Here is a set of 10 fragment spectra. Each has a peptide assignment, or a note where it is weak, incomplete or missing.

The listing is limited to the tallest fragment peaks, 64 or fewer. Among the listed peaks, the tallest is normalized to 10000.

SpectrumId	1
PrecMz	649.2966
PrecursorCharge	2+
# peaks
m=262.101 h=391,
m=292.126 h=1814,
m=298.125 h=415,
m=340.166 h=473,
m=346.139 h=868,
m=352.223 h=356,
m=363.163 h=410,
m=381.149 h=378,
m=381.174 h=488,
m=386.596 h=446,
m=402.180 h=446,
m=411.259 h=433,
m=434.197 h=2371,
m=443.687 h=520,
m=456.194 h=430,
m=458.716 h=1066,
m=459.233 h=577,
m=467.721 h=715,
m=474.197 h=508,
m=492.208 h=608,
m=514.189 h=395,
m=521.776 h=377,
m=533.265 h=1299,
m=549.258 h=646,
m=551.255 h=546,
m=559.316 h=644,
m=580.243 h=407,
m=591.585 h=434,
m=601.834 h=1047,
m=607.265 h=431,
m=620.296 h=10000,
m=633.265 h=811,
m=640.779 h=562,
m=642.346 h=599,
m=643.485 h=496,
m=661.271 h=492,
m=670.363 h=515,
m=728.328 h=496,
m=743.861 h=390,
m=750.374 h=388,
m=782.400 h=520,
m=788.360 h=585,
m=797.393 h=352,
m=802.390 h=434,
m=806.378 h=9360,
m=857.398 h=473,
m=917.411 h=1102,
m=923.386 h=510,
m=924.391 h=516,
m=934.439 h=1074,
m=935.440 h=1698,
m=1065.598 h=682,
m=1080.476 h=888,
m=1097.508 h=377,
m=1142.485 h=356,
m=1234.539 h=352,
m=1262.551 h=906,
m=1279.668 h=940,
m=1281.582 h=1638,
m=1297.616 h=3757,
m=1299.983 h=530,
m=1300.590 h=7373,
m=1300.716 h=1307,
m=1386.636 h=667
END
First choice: EAYQWSVSDGR - firm, 99%
Mass error: +4.0 ppm; Share of listed intensity explained: 49%
Fragment matches: 620.296: y(6) | 806.378: y(7) | 434.197: y(4) | 292.126: int(YQ) | 533.265: y(5) | 917.411: y(8)-NH3 | 934.439: y(8) | 458.716: y(8)-H2O^2 | 1080.476: y(9)-NH3 | 346.139: b(3)-H2O | 467.721: y(8)^2 | 549.258: y(9)^2 | 492.208: b(4) | 788.360: y(7)-H2O | 640.779: parent-NH3^2 | 474.197: b(4)-H2O | 661.271: b(5)-NH3 | 363.163: int(AYQ) | 1097.508: y(9)

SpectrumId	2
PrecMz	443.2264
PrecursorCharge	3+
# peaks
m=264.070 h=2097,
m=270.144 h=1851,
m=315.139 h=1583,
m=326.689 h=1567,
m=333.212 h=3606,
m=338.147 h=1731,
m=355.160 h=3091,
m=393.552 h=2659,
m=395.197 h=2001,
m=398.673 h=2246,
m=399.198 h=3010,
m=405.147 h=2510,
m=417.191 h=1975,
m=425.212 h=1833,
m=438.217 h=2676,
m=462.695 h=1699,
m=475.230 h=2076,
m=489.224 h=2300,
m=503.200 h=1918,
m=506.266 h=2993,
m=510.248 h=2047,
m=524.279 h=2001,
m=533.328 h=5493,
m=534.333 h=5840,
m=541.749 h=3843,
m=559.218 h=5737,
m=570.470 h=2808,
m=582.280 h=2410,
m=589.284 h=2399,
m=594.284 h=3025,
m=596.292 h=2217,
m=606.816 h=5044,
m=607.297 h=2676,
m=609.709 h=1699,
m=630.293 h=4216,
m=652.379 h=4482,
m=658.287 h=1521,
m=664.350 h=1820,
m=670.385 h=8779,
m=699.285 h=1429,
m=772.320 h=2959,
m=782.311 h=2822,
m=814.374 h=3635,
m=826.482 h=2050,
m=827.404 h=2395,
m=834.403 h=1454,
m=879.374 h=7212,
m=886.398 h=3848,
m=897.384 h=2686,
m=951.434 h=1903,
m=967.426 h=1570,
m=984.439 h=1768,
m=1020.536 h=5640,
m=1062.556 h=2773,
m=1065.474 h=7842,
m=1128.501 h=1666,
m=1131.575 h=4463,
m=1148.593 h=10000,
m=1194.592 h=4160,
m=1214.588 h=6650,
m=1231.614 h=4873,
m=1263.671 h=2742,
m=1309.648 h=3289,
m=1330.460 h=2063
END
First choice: PQEM[Oxidation]GVHTVSVK - firm, 99%
Mass error: -2.1 ppm; Share of listed intensity explained: 35%
Fragment matches: 670.385: y(6) | 1065.474: b(10)-NH3 | 879.374: b(8)-NH3 | 559.218: b(5) | 533.328: y(5) | 652.379: y(6)-H2O | 630.293: a(6) | 541.749: b(10)^2 | 333.212: y(3) | 355.160: b(3) | 594.284: b(6)-CH4SO | 607.297: y(11)-NH3^2 | 582.280: b(11)-H2O^2 | 489.224: b(9)-H2O^2 | 826.482: y(8) | 425.212: int(HTVS) | 326.689: y(6)-H2O^2 | 658.287: b(6)

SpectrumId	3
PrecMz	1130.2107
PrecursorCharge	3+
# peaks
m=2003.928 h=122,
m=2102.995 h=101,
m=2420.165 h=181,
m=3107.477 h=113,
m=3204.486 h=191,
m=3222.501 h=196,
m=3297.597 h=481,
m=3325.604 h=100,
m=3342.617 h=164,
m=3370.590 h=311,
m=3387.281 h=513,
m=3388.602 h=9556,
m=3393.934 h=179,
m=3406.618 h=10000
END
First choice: unknown

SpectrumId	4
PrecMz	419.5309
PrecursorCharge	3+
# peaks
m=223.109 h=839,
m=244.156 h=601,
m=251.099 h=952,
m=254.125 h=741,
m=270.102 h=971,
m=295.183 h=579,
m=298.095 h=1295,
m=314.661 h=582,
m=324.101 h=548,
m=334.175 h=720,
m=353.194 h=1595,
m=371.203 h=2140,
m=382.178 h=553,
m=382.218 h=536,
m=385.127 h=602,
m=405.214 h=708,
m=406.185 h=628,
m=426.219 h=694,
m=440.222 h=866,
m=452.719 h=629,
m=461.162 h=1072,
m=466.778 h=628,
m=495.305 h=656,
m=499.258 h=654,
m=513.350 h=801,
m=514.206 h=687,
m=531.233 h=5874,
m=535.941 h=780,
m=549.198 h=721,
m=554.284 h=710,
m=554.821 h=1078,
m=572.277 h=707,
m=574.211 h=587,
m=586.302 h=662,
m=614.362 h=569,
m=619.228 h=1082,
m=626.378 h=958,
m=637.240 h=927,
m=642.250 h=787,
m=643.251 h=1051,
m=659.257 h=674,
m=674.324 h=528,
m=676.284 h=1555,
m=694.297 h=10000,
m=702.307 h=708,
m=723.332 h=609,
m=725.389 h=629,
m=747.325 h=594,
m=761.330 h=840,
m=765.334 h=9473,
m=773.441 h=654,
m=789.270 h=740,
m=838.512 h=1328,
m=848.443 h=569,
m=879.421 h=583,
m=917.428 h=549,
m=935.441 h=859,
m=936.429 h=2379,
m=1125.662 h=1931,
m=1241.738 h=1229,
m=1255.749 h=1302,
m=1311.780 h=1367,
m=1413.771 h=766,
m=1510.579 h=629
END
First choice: YSAGLAYC[Carbamidomethyl]HSK - firm, 99%
Mass error: +4.2 ppm; Share of listed intensity explained: 52%
Fragment matches: 694.297: y(5) | 765.334: y(6) | 531.233: y(4) | 371.203: y(3) | 353.194: y(3)-H2O | 676.284: y(5)-H2O | 298.095: int(C[Carbamidomethyl]H) | 461.162: int(YC[Carbamidomethyl]H) | 270.102: int(C[Carbamidomethyl]H-CO) | 251.099: b(2) | 935.441: y(8) | 223.109: a(2) | 405.214: int(GLAY) | 514.206: y(4)-NH3 | 385.127: int(C[Carbamidomethyl]HS) | 747.325: y(6)-H2O | 917.428: y(8)-H2O | 324.101: int(YC[Carbamidomethyl])

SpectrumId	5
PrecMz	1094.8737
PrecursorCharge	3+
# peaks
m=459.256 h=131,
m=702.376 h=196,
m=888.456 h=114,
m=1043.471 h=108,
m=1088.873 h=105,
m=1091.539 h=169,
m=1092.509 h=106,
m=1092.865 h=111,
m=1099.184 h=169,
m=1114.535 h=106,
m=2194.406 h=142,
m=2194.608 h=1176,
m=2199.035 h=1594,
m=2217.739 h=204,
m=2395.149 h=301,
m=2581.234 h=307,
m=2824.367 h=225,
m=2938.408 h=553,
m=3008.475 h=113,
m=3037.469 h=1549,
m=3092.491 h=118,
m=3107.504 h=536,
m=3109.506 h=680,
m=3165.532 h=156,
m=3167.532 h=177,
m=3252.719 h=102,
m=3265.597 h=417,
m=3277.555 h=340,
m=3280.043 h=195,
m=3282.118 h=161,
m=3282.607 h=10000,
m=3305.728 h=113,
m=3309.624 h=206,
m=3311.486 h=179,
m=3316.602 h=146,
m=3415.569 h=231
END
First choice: LGVHALSC[Carbamidomethyl]HGWVLGEHGDSSVPVWSGVNVAGV - tentative, 60% / something else - tentative, 40%
Fragment matches: 3282.607: parent | 2199.035: b(21) | 3037.469: b(29) | 2938.408: b(28) | 2581.234: b(24) | 2395.149: b(23) | 2824.367: b(27) | 702.376: y(8) | 3165.532: b(31) | 459.256: y(5) | 888.456: y(9) | 1088.873: parent-H2O^3

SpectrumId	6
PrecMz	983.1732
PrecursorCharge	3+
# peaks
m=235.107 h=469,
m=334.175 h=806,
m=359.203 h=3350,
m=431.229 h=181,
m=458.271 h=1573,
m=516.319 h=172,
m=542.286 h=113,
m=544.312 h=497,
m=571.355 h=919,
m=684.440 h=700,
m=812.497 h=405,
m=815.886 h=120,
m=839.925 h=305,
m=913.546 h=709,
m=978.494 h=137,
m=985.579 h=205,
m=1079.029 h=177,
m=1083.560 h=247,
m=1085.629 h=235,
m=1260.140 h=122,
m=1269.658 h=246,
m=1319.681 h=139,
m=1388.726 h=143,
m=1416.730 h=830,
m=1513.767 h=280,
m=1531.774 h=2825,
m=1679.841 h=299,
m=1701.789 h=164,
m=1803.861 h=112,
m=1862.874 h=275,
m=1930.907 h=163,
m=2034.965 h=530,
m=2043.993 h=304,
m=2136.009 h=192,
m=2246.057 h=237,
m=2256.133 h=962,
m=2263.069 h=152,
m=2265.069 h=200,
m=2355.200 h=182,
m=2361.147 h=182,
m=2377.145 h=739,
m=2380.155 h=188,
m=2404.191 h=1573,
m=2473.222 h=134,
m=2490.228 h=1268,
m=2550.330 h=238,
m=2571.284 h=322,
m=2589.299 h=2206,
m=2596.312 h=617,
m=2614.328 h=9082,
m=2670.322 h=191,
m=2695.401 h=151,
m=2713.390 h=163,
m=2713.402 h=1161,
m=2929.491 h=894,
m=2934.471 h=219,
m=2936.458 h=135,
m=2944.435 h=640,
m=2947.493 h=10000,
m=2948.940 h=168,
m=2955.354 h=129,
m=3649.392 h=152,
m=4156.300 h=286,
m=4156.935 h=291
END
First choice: AYVPLPTYHNLFPDSM[Oxidation]TATQLLVPSR - firm, 98%
Mass error: +1.0 ppm; Share of listed intensity explained: 85%
Fragment matches: 2947.493: parent | 2614.328: y(23) | 359.203: y(3) | 1531.774: y(14) | 2589.299: b(23) | 458.271: y(4) | 2404.191: y(21) | 2490.228: b(22) | 2713.402: y(24) | 571.355: y(5) | 1416.730: b(12) | 334.175: b(3) | 2377.145: b(21) | 913.546: y(8) | 684.440: y(6) | 2596.312: y(23)-H2O | 2034.965: b(18) | 544.312: b(5) | 235.107: b(2) | 812.497: y(7) | 2571.284: b(23)-H2O | 839.925: y(15)^2 | 1862.874: b(16) | 1269.658: b(11) | 2550.330: y(23)-CH4SO | 2246.057: b(20)-H2O | 1085.629: y(10) | 2136.009: b(19) | 431.229: b(4) | 516.319: a(5) | 2695.401: y(24)-H2O | 1388.726: a(12) | 2473.222: b(22)-NH3

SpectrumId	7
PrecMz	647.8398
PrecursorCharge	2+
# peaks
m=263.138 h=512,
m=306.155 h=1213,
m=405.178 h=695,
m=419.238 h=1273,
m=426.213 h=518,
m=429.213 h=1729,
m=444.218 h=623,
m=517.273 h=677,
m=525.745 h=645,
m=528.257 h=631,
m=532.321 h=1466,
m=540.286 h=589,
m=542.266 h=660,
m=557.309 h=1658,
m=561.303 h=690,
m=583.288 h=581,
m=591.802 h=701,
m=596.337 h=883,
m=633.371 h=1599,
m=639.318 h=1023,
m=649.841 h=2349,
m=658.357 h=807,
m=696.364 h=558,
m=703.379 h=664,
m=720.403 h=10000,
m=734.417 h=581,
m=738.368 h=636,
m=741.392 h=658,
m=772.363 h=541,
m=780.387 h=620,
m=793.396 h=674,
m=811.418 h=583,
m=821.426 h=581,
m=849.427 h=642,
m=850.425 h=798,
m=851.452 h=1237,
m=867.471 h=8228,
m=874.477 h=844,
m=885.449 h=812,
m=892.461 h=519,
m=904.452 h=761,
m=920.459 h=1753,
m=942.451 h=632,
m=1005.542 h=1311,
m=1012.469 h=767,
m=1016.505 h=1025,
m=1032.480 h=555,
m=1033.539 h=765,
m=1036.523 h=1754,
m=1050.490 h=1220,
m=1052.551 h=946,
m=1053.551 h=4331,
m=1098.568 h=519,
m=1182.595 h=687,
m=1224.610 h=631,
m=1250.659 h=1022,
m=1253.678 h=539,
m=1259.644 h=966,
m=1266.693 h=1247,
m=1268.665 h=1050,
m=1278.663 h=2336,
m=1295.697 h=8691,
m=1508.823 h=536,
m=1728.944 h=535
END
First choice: IGWSLTTSGM[Oxidation]LL - good, 85% / something else - speculative, 15%
Mass error: +0.9 ppm; Share of listed intensity explained: 11%
Fragment matches: 557.309: b(5) | 851.452: y(8) | 1050.490: b(10) | 639.318: parent-NH3^2 | 885.449: b(9)-H2O | 658.357: b(6) | 741.392: b(7)-H2O | 738.368: y(7) | 444.218: b(4) | 1032.480: b(10)-H2O | 426.213: b(4)-H2O

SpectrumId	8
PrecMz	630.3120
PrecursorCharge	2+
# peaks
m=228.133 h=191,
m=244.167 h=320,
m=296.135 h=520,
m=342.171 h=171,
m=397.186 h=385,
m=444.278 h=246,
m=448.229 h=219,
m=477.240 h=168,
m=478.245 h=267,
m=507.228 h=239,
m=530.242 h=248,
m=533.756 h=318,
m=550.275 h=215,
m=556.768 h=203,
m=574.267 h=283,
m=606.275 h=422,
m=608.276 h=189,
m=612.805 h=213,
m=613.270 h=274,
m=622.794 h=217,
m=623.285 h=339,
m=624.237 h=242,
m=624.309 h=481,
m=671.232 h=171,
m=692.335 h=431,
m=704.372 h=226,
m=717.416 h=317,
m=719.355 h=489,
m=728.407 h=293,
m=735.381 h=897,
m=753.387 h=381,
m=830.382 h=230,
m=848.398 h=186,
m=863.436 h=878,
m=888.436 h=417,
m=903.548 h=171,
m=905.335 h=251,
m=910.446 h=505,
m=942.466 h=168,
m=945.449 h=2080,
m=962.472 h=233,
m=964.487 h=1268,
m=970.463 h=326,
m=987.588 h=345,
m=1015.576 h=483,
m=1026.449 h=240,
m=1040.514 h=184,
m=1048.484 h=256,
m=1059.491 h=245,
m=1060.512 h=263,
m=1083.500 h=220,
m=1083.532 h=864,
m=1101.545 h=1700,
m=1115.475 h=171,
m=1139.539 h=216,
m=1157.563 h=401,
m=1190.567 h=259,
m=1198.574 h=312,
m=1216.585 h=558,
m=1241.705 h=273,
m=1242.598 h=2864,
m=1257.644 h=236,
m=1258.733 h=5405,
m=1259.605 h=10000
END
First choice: TGHTQSVTC[Carbamidomethyl]LR - good, 90%
Mass error: +0.5 ppm; Share of listed intensity explained: 17%
Fragment matches: 1101.545: y(9) | 964.487: y(8) | 735.381: y(6) | 863.436: y(7) | 1083.532: y(9)-H2O | 296.135: b(3) | 397.186: b(4) | 507.228: b(5)-H2O | 448.229: y(3)

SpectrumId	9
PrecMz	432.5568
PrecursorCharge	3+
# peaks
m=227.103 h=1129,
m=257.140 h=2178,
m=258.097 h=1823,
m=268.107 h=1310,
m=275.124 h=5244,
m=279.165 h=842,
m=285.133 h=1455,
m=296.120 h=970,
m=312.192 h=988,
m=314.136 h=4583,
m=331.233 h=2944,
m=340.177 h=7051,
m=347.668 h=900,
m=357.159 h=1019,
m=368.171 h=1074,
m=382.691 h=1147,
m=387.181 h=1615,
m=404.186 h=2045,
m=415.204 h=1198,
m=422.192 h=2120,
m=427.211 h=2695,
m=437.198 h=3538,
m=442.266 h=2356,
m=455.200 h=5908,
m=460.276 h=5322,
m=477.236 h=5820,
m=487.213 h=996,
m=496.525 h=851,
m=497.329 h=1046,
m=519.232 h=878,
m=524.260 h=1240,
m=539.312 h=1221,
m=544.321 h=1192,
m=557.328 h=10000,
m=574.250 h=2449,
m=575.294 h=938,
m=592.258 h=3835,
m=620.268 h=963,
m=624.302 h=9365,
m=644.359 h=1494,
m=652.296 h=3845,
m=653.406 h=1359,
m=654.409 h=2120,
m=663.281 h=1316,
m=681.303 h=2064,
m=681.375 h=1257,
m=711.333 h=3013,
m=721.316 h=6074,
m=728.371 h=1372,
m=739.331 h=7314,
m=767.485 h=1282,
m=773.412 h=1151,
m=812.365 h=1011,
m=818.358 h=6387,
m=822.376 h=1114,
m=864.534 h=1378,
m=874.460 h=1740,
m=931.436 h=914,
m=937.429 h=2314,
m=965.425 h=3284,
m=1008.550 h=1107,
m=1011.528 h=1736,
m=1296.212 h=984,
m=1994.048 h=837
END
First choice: FHHT[Dehydrated]FSPEIAK - good, 85% / something else - speculative, 15%
Mass error: +2.1 ppm; Share of listed intensity explained: 57%
Fragment matches: 557.328: y(5) | 624.302: a(5) | 739.331: b(6) | 721.316: b(6)-H2O | 455.200: int(HT[Dehydrated]FS) | 460.276: y(4) | 275.124: int(HH) | 314.136: int(SPE) | 652.296: b(5) | 965.425: b(8) | 711.333: a(6) | 331.233: y(3) | 442.266: y(4)-H2O | 937.429: a(8) | 257.140: a(2) | 422.192: b(3) | 404.186: b(3)-H2O | 874.460: y(8) | 1011.528: y(9) | 644.359: y(6) | 285.133: b(2) | 539.312: y(5)-H2O | 773.412: y(7)-H2O | 227.103: int(PE) | 368.171: int(HT[Dehydrated]F) | 487.213: b(4)-H2O | 279.165: y(5)^2

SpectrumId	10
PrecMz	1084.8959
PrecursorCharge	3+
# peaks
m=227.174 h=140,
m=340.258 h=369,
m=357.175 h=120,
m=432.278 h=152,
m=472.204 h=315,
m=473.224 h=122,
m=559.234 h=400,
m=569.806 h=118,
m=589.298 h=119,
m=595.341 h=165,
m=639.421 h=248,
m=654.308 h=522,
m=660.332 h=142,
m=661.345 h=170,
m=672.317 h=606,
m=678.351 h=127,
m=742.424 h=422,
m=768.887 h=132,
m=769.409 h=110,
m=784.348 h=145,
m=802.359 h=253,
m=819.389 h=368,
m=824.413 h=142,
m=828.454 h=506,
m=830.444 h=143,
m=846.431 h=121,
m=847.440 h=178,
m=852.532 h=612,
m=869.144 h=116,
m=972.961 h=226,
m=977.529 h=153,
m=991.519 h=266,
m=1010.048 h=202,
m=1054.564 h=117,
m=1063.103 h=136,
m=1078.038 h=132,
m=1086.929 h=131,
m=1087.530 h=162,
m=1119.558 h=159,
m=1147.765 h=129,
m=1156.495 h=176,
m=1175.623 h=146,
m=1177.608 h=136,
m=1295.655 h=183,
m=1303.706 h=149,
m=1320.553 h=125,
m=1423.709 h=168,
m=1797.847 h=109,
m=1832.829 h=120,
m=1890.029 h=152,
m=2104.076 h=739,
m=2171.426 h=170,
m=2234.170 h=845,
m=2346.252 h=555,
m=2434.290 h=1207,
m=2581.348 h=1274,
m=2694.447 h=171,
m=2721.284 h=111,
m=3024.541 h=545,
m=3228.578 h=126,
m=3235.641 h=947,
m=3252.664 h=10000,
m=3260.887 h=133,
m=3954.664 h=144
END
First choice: NLEDSLFSLQSQLQLLQSASTGAQHRPAGR - good, 90%
Mass error: +0.4 ppm; Share of listed intensity explained: 61%
Fragment matches: 3252.664: parent | 2581.348: y(24) | 2434.290: y(23) | 2234.170: y(21) | 672.317: b(6) | 654.308: b(6)-H2O | 559.234: b(5) | 819.389: b(7) | 472.204: b(4) | 802.359: b(7)-NH3 | 1010.048: y(19)^2 | 1295.655: y(13) | 2694.447: y(25) | 1423.709: y(14) | 1119.558: y(11)-H2O | 357.175: b(3)

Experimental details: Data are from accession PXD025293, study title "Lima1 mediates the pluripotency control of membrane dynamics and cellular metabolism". Sample organism: Mus musculus. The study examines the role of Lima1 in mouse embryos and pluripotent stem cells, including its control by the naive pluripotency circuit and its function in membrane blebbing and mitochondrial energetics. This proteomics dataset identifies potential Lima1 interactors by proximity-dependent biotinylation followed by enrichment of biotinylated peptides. Enzyme used for proteolysis: trypsin. These spectra were measured on timsTOF Pro. Fragment m/z values are singly charged equivalents where a charge could be assigned, and as recorded otherwise.